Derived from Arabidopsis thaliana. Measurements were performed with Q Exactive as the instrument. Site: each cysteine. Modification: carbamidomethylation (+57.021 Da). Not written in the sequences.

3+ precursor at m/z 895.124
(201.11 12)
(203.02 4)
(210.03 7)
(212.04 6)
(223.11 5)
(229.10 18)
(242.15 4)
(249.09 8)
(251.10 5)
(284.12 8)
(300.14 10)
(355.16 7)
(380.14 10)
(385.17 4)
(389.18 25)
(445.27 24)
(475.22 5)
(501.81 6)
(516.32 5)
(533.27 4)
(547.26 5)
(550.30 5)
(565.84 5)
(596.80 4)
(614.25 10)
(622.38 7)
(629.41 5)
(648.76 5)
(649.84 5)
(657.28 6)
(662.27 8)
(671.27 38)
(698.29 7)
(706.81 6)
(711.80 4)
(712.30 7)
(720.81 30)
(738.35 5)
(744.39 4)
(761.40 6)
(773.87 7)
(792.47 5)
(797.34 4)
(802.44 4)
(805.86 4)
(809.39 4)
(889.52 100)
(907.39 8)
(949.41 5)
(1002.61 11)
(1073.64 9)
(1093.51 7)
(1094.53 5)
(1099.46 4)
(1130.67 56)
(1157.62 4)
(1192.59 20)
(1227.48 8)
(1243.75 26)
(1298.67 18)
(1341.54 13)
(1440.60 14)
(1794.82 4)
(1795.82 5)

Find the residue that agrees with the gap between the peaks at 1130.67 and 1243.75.
The observed gap, 113.08, agrees with the residue mass of leucine or isoleucine (L/I), 113.08.

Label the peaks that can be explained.
516.32  y4
629.41  y5 +L
792.47  y6 +Y
889.52  y7 +P
445.27  y7(2+)
1002.61  y8 +L
501.81  y8(2+)
1073.64  y9 +A
1130.67  y10 +G
565.84  y10(2+)
1243.75  y11 +I
622.38  y11(2+)
249.09  b2 +M[Oxidation]T
949.41  b8
1227.48  b10 +YD
614.25  b10(2+)
1341.54  b11 +N
671.27  b11(2+)
1440.60  b12 +V
720.81  b12(2+)
805.86  b14(2+) +IG
1794.82  b16 +AL
662.27  b11-H2O(2+)
711.80  b12-H2O(2+)
712.30  b12-NH3(2+)
797.34  b14-NH3(2+)
242.15  int(IGA)
1795.82  b16 iso1

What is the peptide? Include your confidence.
M[Oxidation]TEVNRSDYDNVIGALPYLKVNR (99%)

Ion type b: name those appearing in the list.
b2, b8, b10, b11, b12, b14 and b16.